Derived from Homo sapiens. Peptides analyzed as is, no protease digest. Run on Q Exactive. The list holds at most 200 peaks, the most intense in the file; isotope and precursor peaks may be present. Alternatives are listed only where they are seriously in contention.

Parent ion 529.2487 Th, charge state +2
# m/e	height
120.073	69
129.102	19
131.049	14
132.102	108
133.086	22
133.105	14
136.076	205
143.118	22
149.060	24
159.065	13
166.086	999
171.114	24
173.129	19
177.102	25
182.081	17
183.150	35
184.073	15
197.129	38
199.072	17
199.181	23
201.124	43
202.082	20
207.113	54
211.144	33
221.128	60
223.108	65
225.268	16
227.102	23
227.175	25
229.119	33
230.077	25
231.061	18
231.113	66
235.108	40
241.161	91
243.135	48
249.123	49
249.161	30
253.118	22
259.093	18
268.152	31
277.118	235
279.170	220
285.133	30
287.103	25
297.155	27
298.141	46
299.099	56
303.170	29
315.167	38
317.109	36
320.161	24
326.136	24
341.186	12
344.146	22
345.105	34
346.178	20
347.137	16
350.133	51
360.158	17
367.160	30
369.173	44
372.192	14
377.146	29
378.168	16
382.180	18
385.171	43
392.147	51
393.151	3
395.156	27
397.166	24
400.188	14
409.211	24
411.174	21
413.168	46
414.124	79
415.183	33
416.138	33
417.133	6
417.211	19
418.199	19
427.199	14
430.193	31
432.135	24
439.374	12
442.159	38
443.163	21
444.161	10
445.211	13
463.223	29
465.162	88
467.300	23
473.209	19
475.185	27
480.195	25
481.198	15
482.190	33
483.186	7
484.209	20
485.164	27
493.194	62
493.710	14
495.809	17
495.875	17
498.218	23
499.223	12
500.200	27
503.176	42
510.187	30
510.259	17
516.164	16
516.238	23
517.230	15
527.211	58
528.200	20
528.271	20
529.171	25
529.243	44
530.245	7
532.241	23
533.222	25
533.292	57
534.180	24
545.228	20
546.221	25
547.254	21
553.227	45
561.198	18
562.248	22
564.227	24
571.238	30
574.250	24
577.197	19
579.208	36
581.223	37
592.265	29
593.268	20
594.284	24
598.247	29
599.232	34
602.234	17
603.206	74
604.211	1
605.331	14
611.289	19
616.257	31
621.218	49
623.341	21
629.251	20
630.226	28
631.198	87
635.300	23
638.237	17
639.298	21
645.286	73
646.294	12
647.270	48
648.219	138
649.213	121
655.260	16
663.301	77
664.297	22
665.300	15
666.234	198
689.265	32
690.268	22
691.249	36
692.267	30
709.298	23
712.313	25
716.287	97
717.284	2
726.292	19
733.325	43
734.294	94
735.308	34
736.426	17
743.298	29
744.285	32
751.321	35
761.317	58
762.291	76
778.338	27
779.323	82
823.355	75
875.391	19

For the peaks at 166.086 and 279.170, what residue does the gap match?
Difference 113.084, in line with leucine or isoleucine (L/I) (residue mass 113.084).

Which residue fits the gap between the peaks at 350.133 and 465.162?
Peak-to-peak difference 115.029; matches aspartate (D), residue mass 115.027.

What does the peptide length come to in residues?
9 residues.

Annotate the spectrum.
mz,ion
166.09,y1
279.17,y2
136.08,Imm-Y
666.23,b6
648.22,b6-H2O
649.21,b6-NH3
465.16,b4
779.32,b7
762.29,b7-NH3
761.32,b7-H2O
299.10,int(DNS-H2O)
207.11,a2
350.13,b3
529.24,precursor^2
235.11,b2
315.17,int(NSL)
317.11,int(DNS)
579.21,b5
751.32,a7
345.11,int(DDN)
416.14,int(ADDN)
430.19,int(DNSL)
297.16,int(NSL-H2O)
432.14,int(DDNS)
561.20,b5-H2O
638.24,a6

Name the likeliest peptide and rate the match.
YADDNSLLF (confidence 99%)

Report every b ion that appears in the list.
b2, b3, b4, b5, b6 and b7.

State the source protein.
Ras-related protein Rab-5A (RAB5A, P20339), residues 151 to 159 (shared; other genes: 2).